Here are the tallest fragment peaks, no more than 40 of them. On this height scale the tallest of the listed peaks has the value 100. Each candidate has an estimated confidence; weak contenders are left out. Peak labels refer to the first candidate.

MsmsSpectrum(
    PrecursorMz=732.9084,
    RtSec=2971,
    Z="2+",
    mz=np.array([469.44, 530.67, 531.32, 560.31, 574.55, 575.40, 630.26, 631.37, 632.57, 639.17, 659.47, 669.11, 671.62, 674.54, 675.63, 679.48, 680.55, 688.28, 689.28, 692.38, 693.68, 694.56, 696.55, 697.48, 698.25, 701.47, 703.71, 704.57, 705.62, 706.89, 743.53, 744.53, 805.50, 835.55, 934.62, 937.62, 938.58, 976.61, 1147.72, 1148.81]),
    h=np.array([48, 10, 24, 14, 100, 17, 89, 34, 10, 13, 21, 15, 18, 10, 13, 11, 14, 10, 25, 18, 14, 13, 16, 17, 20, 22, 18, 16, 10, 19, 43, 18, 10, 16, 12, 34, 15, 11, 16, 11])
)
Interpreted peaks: 469.44 is y8²⁺, 531.32 is y5, 574.55 is y10²⁺, 630.26 is y6, 631.37 is y6 isotope, 639.17 is y11²⁺, 743.53 is y7, 744.53 is y7 isotope, 835.55 is b7, 934.62 is b8, 937.62 is y8, 938.58 is y8 isotope, 1147.72 is y10, 1148.81 is y10 isotope
Best match: STEPIH(cam)IVSVAVR [strong]
Mods: carbamidomethylation on H6
Explained intensity: 55%
Bonds covered: 6 of 12
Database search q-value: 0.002
Taxon: Drosophila melanogaster

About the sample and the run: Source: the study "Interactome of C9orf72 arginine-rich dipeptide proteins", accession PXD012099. organism=Drosophila melanogaster. Sample conditions: material: brain (adult neurons); genotype: elavGS-driven polyGR (90-100 repeats) with GSTAP tag; treatment: bait: polyGR; extract: tandem affinity purification (GSTAP). Cleaved with trypsin. Fragment spectra were generated by CID and measured on LTQ Orbitrap Velos. MS2 resolution: low (0.5 m/z tolerance).